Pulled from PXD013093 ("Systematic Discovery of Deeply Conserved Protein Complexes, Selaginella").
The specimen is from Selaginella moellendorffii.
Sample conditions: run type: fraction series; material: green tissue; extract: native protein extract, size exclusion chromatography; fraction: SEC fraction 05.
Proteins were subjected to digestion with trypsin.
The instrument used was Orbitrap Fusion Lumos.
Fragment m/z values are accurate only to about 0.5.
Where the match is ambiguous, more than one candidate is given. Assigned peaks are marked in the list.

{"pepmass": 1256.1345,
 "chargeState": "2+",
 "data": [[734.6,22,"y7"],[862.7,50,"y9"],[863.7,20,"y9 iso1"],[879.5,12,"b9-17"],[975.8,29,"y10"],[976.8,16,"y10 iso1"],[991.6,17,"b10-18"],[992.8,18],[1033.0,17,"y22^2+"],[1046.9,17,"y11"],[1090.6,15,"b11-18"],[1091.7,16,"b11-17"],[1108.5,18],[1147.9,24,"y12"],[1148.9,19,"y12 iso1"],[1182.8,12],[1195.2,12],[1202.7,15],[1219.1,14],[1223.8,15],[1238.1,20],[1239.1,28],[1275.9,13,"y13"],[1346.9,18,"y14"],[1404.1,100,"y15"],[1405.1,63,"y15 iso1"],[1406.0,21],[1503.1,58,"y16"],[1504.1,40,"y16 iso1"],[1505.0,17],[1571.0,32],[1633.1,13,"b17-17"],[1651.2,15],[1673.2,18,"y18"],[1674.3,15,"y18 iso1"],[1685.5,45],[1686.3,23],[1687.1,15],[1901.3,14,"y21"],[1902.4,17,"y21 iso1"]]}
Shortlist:
1. EGNFYGGNGIVGAQTALGAGLAFAQK (confidence 90%)
Modified residues: none
Monoisotopic mass: 2510.2554 Da
Mass error: -0.4 ppm
Intensity explained: 67%
Neutral mass: 2510.254 Da